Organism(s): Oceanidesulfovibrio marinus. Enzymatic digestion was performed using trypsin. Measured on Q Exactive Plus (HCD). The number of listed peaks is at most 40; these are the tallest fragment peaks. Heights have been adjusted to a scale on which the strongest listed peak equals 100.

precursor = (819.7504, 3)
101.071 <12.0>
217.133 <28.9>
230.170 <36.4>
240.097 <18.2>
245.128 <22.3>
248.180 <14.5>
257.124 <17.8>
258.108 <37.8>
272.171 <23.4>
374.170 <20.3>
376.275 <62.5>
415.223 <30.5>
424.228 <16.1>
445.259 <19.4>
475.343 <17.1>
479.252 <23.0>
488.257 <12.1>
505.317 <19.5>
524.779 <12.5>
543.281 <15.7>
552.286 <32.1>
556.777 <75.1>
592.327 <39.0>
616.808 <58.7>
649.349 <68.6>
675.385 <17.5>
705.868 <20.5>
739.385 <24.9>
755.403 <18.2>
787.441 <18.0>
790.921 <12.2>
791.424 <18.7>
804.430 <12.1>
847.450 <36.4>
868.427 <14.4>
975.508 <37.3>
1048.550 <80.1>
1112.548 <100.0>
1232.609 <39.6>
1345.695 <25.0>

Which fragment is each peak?
376.275 is y1+ +K[TMT6plex] | 505.317 is y2+ +E | 739.385 is y4+ +SM[Oxidation] | 868.427 is y5+ +E | 1112.548 is y7+ +PF | 556.777 is y7++ | 445.259 is b3+ +[TMT6plex]-GAS | 592.327 is b4+ +F | 649.349 is b5+ +G | 847.450 is b7+ +PT | 975.508 is b8+ +Q | 1232.609 is b10+ +QE | 1345.695 is b11+ +I | 675.385 is y4-CH4SO+ | 804.430 is y5-CH4SO+ | 1048.550 is y7-CH4SO+ | 524.779 is y7-CH4SO++ | 217.133 is internal-PF-CO | 240.097 is internal-QE-H2O | 245.128 is internal-PF | 257.124 is internal-QQ | 258.108 is internal-QE | 374.170 is internal-PFE | 101.071 is imm. Q | 230.170 is tag ion

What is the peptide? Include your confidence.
{"[TMT6plex]-GASFGPTQQEIPFESM[Oxidation]EK[TMT6plex]": 0.99}

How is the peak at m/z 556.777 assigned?
The signal at m/z 556.777 corresponds to y7++, namely the last 7 residues (PFESMEK), charge 2+.

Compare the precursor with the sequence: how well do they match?
Calculated m/z 819.7506 implies an error of -0.2 ppm.

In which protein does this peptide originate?
Nickel ABC transporter, nickel/metallophore periplasmic binding protein (nikA, A0ABX6NJP1), residues 525 to 542.